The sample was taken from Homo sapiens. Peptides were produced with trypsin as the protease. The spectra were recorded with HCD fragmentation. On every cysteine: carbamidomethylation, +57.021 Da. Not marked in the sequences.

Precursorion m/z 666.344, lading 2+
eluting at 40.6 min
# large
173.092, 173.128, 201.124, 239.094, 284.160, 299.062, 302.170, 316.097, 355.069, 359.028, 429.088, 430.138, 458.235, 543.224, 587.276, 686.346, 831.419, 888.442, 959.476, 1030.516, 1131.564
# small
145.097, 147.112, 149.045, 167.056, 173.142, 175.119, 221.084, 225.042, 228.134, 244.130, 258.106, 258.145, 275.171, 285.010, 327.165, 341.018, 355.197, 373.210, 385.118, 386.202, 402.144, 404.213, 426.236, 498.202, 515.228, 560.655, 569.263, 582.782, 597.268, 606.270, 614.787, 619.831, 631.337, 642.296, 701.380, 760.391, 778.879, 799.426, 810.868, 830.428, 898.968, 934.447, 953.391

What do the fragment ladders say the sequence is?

Neutral precursor mass: 1330.673 Da, from m/z 666.344 at charge 2+.

y series, reading in from the C-terminus, initial value water plus a proton (19.018):
y1 147.112: +128.094 = K
y2 275.171: +128.059 = Q
y3 404.213: +129.042 = a mass that would fit E
y5 631.337: +227.124 = tentatively A + R, or L/I + N, or Q + V, order unknown
y6 760.391: +129.054 = E
y7 831.419: +71.028 = A
y8 888.442: +57.023 = G
y9 959.476: +71.034 = A
y10 1030.516: +71.040 = A
y11 1131.564: +101.048 = T
The last y ion falls 200.12 short of MH+, which corresponds to tentatively L/I + S, or T + V, order unknown

Reading the b ions from the N-terminus, with a proton (1.007) as the start:
b2 201.124: +200.117 = tentatively L/I + S, or T + V, order unknown
b3 302.170: +101.046 = T
b4 373.210: +71.040 = A

Result: <200.117>TAAGAE<227.124><129.042>QK, incomplete where a mass is shown.

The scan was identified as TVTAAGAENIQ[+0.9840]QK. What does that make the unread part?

Gap 200.117 -> TV (200.116)
Gap 227.124 -> NI (227.127)
Gap 129.042 -> Q[+0.9840] (129.043)
Total: 1330.673 Da calculated, 1330.673 Da from the precursor.

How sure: fairly confident, 85%
Close rivals: TVTAAGAENIQQ[+0.9840]K (doubtful, 5%)
Identified fragments (best match):
173.128	a2
888.442	y8
959.476	y9
1131.564	y11
201.124	b2
1030.516	y10
831.419	y7
284.160	b3-H2O
302.170	b3
355.197	b4-H2O
760.391	y6
631.337	y5
386.202	y3-H2O
404.213	y3
275.171	y2
426.236	b5-H2O
147.112	y1
244.130	int. TAA
258.145	y2-NH3
373.210	b4
258.106	int. GAE